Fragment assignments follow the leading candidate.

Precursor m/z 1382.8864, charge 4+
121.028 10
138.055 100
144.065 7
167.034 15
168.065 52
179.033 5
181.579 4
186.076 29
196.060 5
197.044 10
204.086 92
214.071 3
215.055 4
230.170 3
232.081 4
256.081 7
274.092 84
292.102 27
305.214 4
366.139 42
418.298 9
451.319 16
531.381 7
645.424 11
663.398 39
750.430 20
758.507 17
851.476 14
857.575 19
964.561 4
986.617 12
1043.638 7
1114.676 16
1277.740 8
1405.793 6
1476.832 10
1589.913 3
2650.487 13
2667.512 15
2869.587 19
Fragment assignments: -
Sequence: none found

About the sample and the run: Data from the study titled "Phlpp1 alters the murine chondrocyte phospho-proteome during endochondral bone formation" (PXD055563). The sample was sourced from Mus musculus. Recorded for this sample: material: chondrocytes; extract: total protein (unenriched); fraction: 02. The digestion used trypsin. The instrument used was Orbitrap Fusion Lumos.